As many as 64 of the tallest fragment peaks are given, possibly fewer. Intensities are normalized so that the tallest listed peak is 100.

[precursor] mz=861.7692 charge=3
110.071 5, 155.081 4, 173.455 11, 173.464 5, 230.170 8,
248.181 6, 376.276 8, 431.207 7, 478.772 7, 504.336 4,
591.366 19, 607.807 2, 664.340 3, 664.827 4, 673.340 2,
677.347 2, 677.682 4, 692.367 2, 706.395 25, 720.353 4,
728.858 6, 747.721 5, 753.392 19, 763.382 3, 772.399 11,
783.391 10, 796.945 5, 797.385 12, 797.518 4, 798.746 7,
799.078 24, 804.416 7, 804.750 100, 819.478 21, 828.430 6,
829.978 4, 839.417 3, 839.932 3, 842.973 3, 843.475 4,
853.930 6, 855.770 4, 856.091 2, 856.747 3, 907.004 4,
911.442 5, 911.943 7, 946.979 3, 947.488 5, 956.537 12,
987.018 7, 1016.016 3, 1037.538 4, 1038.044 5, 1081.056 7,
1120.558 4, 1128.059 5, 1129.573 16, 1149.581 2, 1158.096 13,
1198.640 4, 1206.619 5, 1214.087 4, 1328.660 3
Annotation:
  110.071 immonium H
  230.170 tag ion
  376.276 y1
  478.772 y6++
  504.336 y2
  591.366 y3
  664.340 y9++
  706.395 y4
  819.478 y5
  855.770 precursor-H2O+++
  856.091 precursor-NH3+++
  956.537 y6
  1198.640 y8
Match: [+229.1629]-APGPSTC[+57.0215]QK[+100.0160]ENQHLDSQK[+229.1629]
Confidence: 40%
Precursor neutral mass: 2582.286 Da

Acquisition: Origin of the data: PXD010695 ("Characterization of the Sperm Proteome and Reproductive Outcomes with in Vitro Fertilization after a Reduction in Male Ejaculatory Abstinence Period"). The biological material was derived from Homo sapiens. Cleaved with trypsin. Instrument and fragmentation method: Orbitrap Fusion, HCD.